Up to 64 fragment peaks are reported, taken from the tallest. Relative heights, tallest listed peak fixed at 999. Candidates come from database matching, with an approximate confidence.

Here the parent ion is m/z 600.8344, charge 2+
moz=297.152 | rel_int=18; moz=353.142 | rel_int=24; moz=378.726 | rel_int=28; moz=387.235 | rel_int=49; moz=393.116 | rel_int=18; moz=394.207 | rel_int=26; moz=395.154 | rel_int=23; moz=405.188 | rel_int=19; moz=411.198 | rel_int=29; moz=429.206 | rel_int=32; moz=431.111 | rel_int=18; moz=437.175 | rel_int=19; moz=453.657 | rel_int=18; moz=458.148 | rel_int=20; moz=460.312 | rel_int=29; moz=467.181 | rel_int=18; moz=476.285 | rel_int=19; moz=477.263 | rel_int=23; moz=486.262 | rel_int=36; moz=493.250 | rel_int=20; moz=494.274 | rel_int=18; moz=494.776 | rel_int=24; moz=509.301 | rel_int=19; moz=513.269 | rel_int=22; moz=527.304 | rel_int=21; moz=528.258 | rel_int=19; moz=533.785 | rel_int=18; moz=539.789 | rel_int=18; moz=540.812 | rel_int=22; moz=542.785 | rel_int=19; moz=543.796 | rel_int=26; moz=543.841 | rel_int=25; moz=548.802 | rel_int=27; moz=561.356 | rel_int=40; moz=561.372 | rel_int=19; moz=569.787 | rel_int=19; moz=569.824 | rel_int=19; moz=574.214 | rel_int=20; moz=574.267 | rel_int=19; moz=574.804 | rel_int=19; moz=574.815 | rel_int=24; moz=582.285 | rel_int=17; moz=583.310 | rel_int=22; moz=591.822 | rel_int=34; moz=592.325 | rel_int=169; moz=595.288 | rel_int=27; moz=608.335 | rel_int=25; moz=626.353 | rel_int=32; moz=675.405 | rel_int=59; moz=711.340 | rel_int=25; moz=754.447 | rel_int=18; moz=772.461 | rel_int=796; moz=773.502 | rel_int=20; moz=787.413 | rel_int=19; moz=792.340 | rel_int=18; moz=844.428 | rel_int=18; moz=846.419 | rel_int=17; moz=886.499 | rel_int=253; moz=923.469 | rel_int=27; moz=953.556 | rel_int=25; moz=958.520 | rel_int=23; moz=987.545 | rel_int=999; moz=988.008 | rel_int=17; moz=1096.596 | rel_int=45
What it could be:
  NVTNPNTSLIK	high, 99%
Formula: C51H89N15O18 | Calculated mass: 1199.6510 Da | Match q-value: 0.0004
Peak labels: [(297.152, "b3-H2O"), (411.198, "b4-H2O"), (429.206, "b4"), (460.312, "y4"), (494.274, "y9++"), (561.356, "y5"), (591.822, "parent-H2O++"), (592.325, "parent-NH3++"), (626.353, "int. PNTSLI"), (675.405, "y6"), (754.447, "y7-H2O"), (772.461, "y7"), (886.499, "y8"), (923.469, "b9-H2O"), (987.545, "y9")]

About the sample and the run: The study covers Pichia kudriavzevii and Pichia kluyveri. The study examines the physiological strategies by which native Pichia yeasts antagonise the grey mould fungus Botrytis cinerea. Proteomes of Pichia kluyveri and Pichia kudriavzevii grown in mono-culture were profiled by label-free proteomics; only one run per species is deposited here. Conditions of this sample: material: cells from culture; treatment: mono-culture. Digested with trypsin. The experiment used timsTOF Pro as its mass spectrometer.